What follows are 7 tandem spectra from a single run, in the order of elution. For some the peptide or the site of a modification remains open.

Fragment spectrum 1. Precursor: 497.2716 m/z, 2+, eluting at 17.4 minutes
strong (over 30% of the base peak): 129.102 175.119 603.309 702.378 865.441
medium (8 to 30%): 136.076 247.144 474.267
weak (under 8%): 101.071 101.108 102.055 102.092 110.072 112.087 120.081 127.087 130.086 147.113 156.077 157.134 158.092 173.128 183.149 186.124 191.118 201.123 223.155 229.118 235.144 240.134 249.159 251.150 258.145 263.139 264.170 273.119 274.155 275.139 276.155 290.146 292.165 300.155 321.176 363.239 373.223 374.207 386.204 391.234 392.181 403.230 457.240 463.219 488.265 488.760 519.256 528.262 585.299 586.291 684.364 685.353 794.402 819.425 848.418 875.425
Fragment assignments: 175.119 = y(1) +R | 290.146 = y(2) +D | 403.230 = y(3) +L | 474.267 = y(4) +A | 603.309 = y(5) +E | 702.378 = y(6) +V | 865.441 = y(7) +Y | 292.165 = b(2) +KY | 391.234 = b(3) +V | 819.425 = b(7) | 158.092 = y(1)-NH3 | 273.119 = y(2)-NH3 | 386.204 = y(3)-NH3 | 457.240 = y(4)-NH3 | 585.299 = y(5)-H2O | 684.364 = y(6)-H2O | 685.353 = y(6)-NH3 | 848.418 = y(7)-NH3 | 274.155 = b(2)-H2O | 275.139 = b(2)-NH3 | 373.223 = b(3)-H2O | 374.207 = b(3)-NH3 | 101.108 = a(1) | 264.170 = a(2) | 363.239 = a(3) | 488.265 = precursor-H2O²⁺ | 488.760 = precursor-NH3²⁺ | 201.123 = internal-VE-CO | 229.118 = internal-VE | 235.144 = internal-YV-CO | 263.139 = internal-YV | 300.155 = internal-VEA | 392.181 = internal-YVE | 463.219 = internal-YVEA | 102.055 = imm(E) | 112.087 = imm(R-NH3) | 136.076 = imm(Y)
Best match: KYVEALDR 0.99

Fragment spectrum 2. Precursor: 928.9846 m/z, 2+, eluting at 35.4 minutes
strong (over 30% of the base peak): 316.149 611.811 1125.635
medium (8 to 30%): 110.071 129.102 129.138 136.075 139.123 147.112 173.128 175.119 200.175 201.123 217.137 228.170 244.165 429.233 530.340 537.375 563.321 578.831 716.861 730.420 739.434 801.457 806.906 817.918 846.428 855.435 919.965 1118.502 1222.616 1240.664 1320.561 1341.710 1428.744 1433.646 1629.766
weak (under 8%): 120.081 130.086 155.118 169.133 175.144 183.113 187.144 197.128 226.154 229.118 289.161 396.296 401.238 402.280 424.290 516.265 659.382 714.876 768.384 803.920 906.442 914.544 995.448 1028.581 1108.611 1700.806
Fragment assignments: 175.119 = y(1) +R | 289.161 = y(2) +N | 530.340 = y(4) +KI | 659.382 = y(5) +E | 730.420 = y(6) +A | 801.457 = y(7) +A | 914.544 = y(8) +L | 1028.581 = y(9) +N | 1125.635 = y(10) +P | 563.321 = y(10)²⁺ | 1240.664 = y(11) +D | 1341.710 = y(12) +T | 1428.744 = y(13) +S | 714.876 = y(13)²⁺ | 201.123 = b(2) +SL | 316.149 = b(3) +D | 429.233 = b(4) +L | 516.265 = b(5) +S | 1108.611 = y(10)-NH3 | 183.113 = b(2)-H2O | 173.128 = a(2) | 401.238 = a(4) | 229.118 = internal-LD
Best match: SLDLSTDPNLAAEKINR 0.99

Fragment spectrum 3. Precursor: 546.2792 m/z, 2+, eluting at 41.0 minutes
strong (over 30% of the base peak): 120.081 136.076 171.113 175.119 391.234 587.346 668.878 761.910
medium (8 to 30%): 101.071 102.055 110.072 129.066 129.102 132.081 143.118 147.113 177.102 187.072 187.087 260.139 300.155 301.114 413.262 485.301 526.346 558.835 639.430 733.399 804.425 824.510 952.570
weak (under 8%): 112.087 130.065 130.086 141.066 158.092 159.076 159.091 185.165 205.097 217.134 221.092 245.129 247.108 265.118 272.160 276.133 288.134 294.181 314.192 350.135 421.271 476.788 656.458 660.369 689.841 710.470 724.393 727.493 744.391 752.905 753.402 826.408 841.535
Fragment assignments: 147.113 = y(1) +K | 294.181 = y(2) +F | 391.234 = y(3) +P | 804.425 = y(7) | 288.134 = b(2) +TW | 129.102 = y(1)-H2O | 130.086 = y(1)-NH3 | 260.139 = a(2) | 102.055 = imm(E) | 120.081 = imm(F) | 159.091 = imm(W)
Best match: TWGENIPFK 0.99

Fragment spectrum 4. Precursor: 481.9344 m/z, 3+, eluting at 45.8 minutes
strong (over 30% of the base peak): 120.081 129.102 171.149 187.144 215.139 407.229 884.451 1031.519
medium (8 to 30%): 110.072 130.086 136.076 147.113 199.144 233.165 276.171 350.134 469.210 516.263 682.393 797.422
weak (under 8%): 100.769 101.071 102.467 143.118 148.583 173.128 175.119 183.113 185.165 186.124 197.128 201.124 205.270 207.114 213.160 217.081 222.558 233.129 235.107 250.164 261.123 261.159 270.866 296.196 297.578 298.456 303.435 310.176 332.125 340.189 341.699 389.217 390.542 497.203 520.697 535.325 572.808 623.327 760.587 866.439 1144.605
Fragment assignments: 147.113 = y(1) +K | 310.176 = y(2) +Y | 407.229 = y(3) +P | 535.325 = y(4) +K | 682.393 = y(5) +F | 341.699 = y(5)²⁺ | 797.422 = y(6) +D | 884.451 = y(7) +S | 1031.519 = y(8) +F | 516.263 = y(8)²⁺ | 1144.605 = y(9) +L | 572.808 = y(9)²⁺ | 623.327 = y(10)²⁺ +T | 199.144 = b(2) +VV | 129.102 = y(1)-H2O | 130.086 = y(1)-NH3 | 389.217 = y(3)-H2O | 866.439 = y(7)-H2O | 171.149 = a(2) | 173.128 = internal-VT-CO | 183.113 = internal-VT-H2O | 187.144 = internal-TL-CO | 197.128 = internal-TL-H2O | 201.124 = internal-VT | 207.114 = internal-FS-CO | 215.139 = internal-TL | 233.129 = internal-PY-CO | 233.165 = internal-LF-CO | 235.107 = internal-FS | 261.123 = internal-PY | 261.159 = internal-LF | 276.171 = internal-FK | 332.125 = internal-FSD-H2O | 350.134 = internal-FSD | 497.203 = internal-FSDF | 120.081 = imm(F) | 136.076 = imm(Y)
Best match: VVTLFSDFKPYK 0.99

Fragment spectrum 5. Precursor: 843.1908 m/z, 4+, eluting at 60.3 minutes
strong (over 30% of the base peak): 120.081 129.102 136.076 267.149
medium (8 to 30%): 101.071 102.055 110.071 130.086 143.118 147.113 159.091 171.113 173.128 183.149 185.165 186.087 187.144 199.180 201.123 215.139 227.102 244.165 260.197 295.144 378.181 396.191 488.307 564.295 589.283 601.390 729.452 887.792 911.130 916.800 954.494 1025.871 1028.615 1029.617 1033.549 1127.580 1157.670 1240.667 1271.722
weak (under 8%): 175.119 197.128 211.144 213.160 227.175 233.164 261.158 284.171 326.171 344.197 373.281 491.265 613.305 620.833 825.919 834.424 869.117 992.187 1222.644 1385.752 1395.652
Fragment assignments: 147.113 = y(1) +K | 284.171 = y(2) +H | 613.305 = y(6) | 1127.580 = y(11) | 564.295 = y(11)²⁺ | 1240.667 = y(12) +L | 620.833 = y(12)²⁺ | 1033.549 = y(20)²⁺ | 887.792 = y(26)³⁺ | 916.800 = y(27)³⁺ +S | 954.494 = y(28)³⁺ +L | 992.187 = y(29)³⁺ +L | 1025.871 = y(30)³⁺ +T | 295.144 = b(2) +FF | 396.191 = b(3) +T | 129.102 = y(1)-H2O | 130.086 = y(1)-NH3 | 1222.644 = y(12)-H2O | 378.181 = b(3)-H2O | 491.265 = b(4)-H2O | 267.149 = a(2) | 143.118 = internal-GL-CO | 171.113 = internal-GL | 173.128 = internal-LS-CO | 187.144 = internal-TL-CO | 197.128 = internal-TL-H2O | 199.180 = internal-LL-CO | 201.123 = internal-LS | 215.139 = internal-TL | 227.175 = internal-LL | 102.055 = imm(E) | 110.071 = imm(H) | 120.081 = imm(F)
Best match: FFTLLSGSLNSHGLELNADILGTDKINSGAHK 0.90
Likely also present: ANNNNQWLQIDLLK, 2+, precursor 842.44. Ions: 186.087 = b(2) | 260.197 = y(2) | 373.281 = y(3) | 488.307 = y(4) | 601.390 = y(5) | 729.452 = y(6) | 1028.615 = y(8)

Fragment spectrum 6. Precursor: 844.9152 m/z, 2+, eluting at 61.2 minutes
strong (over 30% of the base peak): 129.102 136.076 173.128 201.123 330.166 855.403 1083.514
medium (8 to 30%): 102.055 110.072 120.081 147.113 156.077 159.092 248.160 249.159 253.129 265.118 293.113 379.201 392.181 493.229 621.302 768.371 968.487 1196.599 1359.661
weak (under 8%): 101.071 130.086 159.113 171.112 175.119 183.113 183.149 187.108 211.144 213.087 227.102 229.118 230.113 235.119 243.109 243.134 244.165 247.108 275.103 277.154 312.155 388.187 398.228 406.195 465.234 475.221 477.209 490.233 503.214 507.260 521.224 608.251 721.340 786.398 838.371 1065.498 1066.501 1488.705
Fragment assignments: 147.113 = y(1) +K | 248.160 = y(2) +T | 379.201 = y(3) +M | 507.260 = y(4) +Q | 621.302 = y(5) +N | 768.371 = y(6) +F | 855.403 = y(7) +S | 968.487 = y(8) +L | 1083.514 = y(9) +D | 1196.599 = y(10) +L | 1359.661 = y(11) +Y | 1488.705 = y(12) +E | 201.123 = b(2) +SL | 330.166 = b(3) +E | 493.229 = b(4) +Y | 721.340 = b(6) +LD | 129.102 = y(1)-H2O | 130.086 = y(1)-NH3 | 490.233 = y(4)-NH3 | 838.371 = y(7)-NH3 | 1065.498 = y(9)-H2O | 183.113 = b(2)-H2O | 312.155 = b(3)-H2O | 475.221 = b(4)-H2O | 173.128 = a(2) | 465.234 = a(4) | 229.118 = internal-LD | 243.109 = internal-NQ | 243.134 = internal-LE | 249.159 = internal-YL-CO | 265.118 = internal-EY-CO | 275.103 = internal-EY-H2O | 277.154 = internal-YL | 293.113 = internal-EY | 388.187 = internal-LEY-H2O | 392.181 = internal-YLD | 406.195 = internal-LEY | 477.209 = internal-SFNQ | 521.224 = internal-EYLD | 101.071 = imm(Q) | 102.055 = imm(E) | 120.081 = imm(F) | 136.076 = imm(Y) | 1066.501 = y(9)-H2O M+1
Best match: SLEYLDLSFNQMTK 0.99

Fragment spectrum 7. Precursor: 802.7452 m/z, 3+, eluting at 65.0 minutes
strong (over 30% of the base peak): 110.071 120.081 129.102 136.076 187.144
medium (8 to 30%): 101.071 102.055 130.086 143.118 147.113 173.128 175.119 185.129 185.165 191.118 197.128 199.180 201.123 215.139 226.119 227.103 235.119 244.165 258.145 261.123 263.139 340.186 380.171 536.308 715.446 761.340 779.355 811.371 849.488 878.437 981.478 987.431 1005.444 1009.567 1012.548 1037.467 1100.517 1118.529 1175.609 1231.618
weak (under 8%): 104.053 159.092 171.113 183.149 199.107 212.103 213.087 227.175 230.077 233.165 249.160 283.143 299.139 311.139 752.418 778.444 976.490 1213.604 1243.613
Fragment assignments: 147.113 = y(1) +K | 976.490 = y(8) | 215.139 = b(2) +TL | 129.102 = y(1)-H2O | 130.086 = y(1)-NH3 | 197.128 = b(2)-H2O | 187.144 = a(2) | 101.071 = imm(Q) | 102.055 = imm(E) | 104.053 = imm(M)
Best match: TLDDLTIVTTDLEQEVEGMRK 0.60; alternatively none of these 0.40

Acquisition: Proteins were digested with trypsin. Recorded on Q Exactive HF-X.